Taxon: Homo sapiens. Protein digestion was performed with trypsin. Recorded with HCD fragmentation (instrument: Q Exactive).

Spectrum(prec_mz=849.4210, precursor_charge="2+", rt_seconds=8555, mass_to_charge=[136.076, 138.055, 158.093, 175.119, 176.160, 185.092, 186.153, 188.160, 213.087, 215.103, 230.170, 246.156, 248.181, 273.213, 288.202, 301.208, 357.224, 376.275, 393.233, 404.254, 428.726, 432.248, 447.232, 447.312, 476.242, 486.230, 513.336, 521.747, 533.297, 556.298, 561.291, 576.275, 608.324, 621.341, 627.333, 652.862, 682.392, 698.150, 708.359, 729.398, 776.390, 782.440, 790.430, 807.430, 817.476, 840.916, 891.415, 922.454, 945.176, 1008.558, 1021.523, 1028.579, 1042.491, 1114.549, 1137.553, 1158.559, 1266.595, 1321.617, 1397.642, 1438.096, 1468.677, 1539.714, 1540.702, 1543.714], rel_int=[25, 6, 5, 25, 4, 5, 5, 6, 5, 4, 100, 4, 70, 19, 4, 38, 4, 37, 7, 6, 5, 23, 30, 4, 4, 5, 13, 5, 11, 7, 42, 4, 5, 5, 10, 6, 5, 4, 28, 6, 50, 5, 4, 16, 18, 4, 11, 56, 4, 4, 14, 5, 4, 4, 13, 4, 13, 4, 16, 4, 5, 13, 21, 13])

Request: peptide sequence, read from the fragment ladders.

The uncharged mass of the precursor at m/z 849.4210 (2+) is 1696.827 Da.

Take water plus a proton (19.018) as the start and read the y series from the C-terminus:
y1 175.119: +156.101 = R
y2 246.156: +71.037 = A
y4 447.232: +201.076 = a gap consistent with N + S
y5 576.275: +129.043 = E
y7 776.390: +200.115 = a gap consistent with L/I + S, or T + V
y8 891.415: +115.025 = D
y10 1137.553: +246.138 = a gap consistent with F + V
y11 1266.595: +129.042 = E
y12 1397.642: +131.047 = M
Beyond the last y ion, up to the whole peptide (MH+): 300.19 = A with the terminal +229.16

b ions read from the N-terminal end; the starting point is a proton (1.007):
b1 301.208: +300.201 = A with the terminal +229.16
b2 432.248: +131.040 = M
b3 561.291: +129.043 = E
b4 708.359: +147.068 = F
b5 807.430: +99.071 = V
b6 922.454: +115.024 = D
b7 1021.523: +99.069 = V

Between the cleavages of b 1021.523 and y 576.275, by the precursor mass: 101.04 = T

These steps get as far as [TMT6plex]-AMEFVDVTE{201.076}AR, leaving the gaps open.

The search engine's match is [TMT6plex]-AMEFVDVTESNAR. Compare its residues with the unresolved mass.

Gap 201.076 -> SN (201.075)
Peptide mass: 1696.829 Da (calculated).

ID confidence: near certain
Annotated peaks: 158.093 = y1-NH3, 175.119 = y1, 215.103 = internal VD, 230.170 = tag ion, 246.156 = y2, 273.213 = a1, 301.208 = b1, 404.254 = a2, 432.248 = b2, 447.232 = y4, 533.297 = a3, 561.291 = b3, 576.275 = y5, 708.359 = b4, 776.390 = y7, 807.430 = b5, 840.916 = p-NH3 2+, 891.415 = y8, 922.454 = b6, 1021.523 = b7, 1137.553 = y10, 1266.595 = y11, 1397.642 = y12